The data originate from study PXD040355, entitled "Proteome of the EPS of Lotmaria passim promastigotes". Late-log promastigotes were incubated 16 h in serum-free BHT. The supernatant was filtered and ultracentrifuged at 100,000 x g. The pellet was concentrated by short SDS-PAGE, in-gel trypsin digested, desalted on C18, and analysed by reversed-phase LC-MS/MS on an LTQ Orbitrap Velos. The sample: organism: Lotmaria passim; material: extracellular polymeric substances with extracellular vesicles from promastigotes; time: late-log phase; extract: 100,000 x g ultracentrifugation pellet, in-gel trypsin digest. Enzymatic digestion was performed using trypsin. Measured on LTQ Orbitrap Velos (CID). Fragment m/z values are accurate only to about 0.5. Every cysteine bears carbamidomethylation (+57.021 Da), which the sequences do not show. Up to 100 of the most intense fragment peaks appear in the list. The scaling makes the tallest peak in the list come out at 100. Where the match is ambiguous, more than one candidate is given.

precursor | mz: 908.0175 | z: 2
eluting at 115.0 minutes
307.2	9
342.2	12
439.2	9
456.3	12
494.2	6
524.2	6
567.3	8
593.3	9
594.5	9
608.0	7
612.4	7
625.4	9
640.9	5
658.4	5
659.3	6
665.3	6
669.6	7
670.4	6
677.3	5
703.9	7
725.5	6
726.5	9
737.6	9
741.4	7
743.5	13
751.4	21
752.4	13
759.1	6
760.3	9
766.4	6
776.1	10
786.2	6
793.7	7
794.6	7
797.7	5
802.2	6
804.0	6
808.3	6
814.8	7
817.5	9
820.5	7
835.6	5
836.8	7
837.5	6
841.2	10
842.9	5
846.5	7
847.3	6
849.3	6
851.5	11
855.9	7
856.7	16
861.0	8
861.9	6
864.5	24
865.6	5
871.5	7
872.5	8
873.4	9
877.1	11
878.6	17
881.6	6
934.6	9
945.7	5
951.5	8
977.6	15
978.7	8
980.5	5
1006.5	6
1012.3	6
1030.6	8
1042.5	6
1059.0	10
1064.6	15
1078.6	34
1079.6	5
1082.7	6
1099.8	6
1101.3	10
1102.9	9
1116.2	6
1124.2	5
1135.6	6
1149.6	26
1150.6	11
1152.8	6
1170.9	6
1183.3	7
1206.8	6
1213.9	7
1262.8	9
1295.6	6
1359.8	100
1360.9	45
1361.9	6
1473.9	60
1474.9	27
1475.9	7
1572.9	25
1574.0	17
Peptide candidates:
1. NKVNPIATILSAAMMLK (prob. 99%)
Formula: C80H143N21O22S2; Calculated monoisotopic mass: 1814.0158 Da; Precursor error: +2.6 ppm; Explained intensity: 52%; Neutral mass: 1814.020 Da
Peak assignments:
- 342.2: b3
- 439.2: b4-NH3
- 456.3: b4
- 593.3: y5
- 737.6: b7 or y14²⁺
- 751.4: y7
- 752.4: y7+i
- 820.5: b8-H2O
- 846.5: y8-H2O
- 851.5: y16²⁺
- 864.5: y8
- 865.6: y8+i
- 934.6: b9-NH3
- 951.5: b9
- 977.6: y9
- 978.7: y9+i
- 1064.6: b10
- 1078.6: y10
- 1079.6: y10+i
- 1149.6: y11
- 1150.6: y11+i
- 1262.8: y12
- 1359.8: y13
- 1360.9: y13+i
- 1473.9: y14
- 1474.9: y14+i
- 1572.9: y15
- 1574.0: y15+i